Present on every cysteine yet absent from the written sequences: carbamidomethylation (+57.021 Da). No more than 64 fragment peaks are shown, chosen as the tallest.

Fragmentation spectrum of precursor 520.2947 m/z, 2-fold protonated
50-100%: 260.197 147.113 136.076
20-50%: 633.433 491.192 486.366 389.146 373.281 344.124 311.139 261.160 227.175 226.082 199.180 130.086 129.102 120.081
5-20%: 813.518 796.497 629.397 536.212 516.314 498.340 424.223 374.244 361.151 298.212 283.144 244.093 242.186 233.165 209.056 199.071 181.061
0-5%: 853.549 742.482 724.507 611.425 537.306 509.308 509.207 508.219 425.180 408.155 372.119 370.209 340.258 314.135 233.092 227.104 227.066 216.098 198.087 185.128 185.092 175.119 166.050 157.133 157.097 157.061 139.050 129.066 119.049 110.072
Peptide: ENYFILLK [0.99]
Molecular formula: C51H78N10O13
Theoretical neutral mass: 1038.5750 Da
Mass error: -0.1 ppm
Backbone bonds with an ion: 6 of 7
Interpreted peaks: 147.113 (y1); 260.197 (y2); 373.281 (y3); 486.366 (y4); 633.433 (y5); 796.497 (y6); 244.093 (b2); 129.102 (y1-18); 130.086 (y1-17); 242.186 (y2-18); 226.082 (b2-18); 227.066 (b2-17); 389.146 (b3-18); 536.212 (b4-18); 216.098 (a2); 199.180 (internal-IL-28); 227.175 (internal-IL); 233.165 (internal-FI-28); 261.160 (internal-FI); 283.144 (internal-YF-28); 311.139 (internal-YF); 340.258 (internal-ILL); 374.244 (internal-FIL); 424.223 (internal-YFI); 425.180 (internal-NYF); 537.306 (internal-YFIL); 120.081 (imm(F)); 136.076 (imm(Y))

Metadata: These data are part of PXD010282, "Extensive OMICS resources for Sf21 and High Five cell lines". The study covers Spodoptera frugiperda and Trichoplusia ni. Conditions of this sample: strain: Sf21; material: cells; extract: tryptic peptides, high pH reversed-phase prefractionated; method: MaxQuant Andromeda peak list, HCD FTMS. For digestion, trypsin was used. Processing: isotope clusters collapsed and converted to charge 1; other peaks left as measured.